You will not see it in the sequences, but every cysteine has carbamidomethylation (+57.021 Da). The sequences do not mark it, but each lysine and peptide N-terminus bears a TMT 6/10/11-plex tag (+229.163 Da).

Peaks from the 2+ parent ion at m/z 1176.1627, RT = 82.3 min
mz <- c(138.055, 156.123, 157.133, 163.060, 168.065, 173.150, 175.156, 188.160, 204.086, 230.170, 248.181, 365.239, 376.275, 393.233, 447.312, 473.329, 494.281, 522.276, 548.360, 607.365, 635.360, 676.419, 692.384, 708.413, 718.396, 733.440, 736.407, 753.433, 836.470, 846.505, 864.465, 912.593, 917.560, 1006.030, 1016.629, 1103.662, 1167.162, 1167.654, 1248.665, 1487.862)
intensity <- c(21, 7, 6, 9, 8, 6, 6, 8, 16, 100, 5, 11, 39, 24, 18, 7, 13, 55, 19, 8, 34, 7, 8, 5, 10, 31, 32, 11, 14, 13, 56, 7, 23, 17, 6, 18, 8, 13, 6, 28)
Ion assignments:
y1	376.275
y2	447.312
y3	548.360
y4	676.419
y5	733.440
y7	917.560
y8	1016.629
y9	1103.662
y13	1487.862
b1	393.233
b2	522.276
b3	635.360
b4	736.407
b5	864.465
b9	1248.665
b4-H2O	718.396
a1	365.239
a2	494.281
a3	607.365
a4	708.413
a5	836.470
precursor-H2O(2+)	1167.162
precursor-NH3(2+)	1167.654
cleaved tag	230.170
Ranking:
1. YELTQPTSVSVALGQTAK (prob. 0.99)
Formula: C99[13C]8H177N23[15N]2O33; Monoisotopic mass: 2350.3150 Da; Backbone bonds with an ion: 13 of 17; Protein: Ig-like domain-containing protein (A0AAA9SGJ8); Protein positions: 2-19; Organism: Bos taurus; Neutral mass: 2350.311 Da; Cleavage: one end was not made by the enzyme; Order taken from the database: P6-V9, A12-L13

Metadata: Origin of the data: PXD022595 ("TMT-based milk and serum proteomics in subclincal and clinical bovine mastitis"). The material is from Bos taurus. BCA protein assay; 35 µg protein reduced (DTT), alkylated (IAA), acetone-precipitated, trypsin-digested; TMT sixplex labelling with pooled internal standard; DDA LC-MS/MS on Q Exactive. Sample details: material: serum. Protein digestion was performed with trypsin. Acquisition was done on Q Exactive.